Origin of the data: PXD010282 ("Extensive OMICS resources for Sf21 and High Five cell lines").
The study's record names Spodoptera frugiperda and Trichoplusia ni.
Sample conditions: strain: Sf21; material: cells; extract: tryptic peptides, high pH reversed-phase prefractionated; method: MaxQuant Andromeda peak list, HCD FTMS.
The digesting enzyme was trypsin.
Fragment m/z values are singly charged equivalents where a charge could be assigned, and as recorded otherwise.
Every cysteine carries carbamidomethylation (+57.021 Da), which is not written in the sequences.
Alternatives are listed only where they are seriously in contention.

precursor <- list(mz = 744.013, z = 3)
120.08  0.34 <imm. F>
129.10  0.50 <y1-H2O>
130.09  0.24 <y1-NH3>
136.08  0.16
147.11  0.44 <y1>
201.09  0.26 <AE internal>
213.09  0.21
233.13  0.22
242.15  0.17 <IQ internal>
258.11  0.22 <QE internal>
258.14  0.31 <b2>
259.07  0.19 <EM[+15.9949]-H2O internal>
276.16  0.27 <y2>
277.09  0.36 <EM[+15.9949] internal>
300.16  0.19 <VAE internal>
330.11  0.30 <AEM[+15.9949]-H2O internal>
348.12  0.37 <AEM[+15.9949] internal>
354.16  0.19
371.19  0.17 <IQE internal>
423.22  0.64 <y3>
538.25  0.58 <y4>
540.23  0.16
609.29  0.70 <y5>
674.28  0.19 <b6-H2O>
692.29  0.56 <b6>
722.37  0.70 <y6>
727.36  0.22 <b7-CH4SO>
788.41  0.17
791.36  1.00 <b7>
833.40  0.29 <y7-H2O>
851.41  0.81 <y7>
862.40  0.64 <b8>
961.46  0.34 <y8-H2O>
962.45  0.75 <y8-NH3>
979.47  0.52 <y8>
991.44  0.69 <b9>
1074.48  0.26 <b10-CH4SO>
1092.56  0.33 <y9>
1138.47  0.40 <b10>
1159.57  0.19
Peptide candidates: {"KEDM[+15.9949]TAVAEM[+15.9949]IQELADFEK": 0.99}
Formula: C94H152N22O36S2 | Calculated mass: 2229.0181 Da | Share of listed intensity explained: 92% | Bond coverage: 14 of 18 | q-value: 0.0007 | Source protein: SFRICE_002781 (LOC118262911, A0A2H1WBC0) | Residues: 17-35 | Organism: Spodoptera frugiperda | Precursor neutral mass: 2229.017 Da | Stretches of unproven order: K1-E2, D3-A6